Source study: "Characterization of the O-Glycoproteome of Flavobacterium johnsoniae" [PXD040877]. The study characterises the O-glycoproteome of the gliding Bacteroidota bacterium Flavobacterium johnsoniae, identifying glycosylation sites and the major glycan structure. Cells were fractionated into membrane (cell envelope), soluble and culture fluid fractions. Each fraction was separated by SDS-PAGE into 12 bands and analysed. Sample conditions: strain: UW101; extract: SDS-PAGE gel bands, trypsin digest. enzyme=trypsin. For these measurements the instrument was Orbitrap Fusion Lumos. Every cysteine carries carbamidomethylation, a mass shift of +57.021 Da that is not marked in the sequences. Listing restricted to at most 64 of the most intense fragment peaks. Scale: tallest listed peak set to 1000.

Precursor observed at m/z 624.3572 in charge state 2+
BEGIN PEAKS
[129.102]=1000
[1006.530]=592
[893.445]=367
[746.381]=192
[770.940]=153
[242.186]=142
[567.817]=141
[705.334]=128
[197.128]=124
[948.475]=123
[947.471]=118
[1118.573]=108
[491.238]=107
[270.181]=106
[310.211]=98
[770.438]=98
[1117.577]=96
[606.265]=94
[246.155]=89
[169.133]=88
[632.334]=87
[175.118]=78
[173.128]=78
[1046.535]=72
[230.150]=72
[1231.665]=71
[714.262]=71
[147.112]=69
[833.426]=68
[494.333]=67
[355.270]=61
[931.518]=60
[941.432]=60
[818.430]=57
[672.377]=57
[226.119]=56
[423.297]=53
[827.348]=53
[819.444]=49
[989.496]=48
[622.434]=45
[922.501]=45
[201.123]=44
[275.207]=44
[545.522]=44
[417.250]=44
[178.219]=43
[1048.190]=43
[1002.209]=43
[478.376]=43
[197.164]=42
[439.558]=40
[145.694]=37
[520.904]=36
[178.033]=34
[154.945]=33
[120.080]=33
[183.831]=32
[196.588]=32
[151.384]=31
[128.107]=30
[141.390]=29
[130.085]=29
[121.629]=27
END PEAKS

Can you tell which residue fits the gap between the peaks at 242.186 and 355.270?
The spacing of 113.084 matches leucine or isoleucine (L/I), whose residue mass is 113.084.

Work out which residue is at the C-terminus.
R, arginine.

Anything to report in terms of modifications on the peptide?
No reportable modification.

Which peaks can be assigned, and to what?
y1	175.118
y2	246.155
y6	632.334
y7	746.381
y8	893.445
y9	1006.530
y10++	567.817
b2	242.186
b3	355.270
y9-NH3	989.496
Imm-F	120.080

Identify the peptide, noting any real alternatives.
IKLFNGSLEAR
Confidence in the match: 99%
Other possibilities: n/a
Further peaks fit a co-eluting peptide: VTKPVLLAVNKVDNAMR, 3+, precursor 623.36. Ions: b2 201.123, y4 491.238, y5 606.265, y6 705.334, y7 833.426, y8 947.471, y9 1046.535, y10 1117.577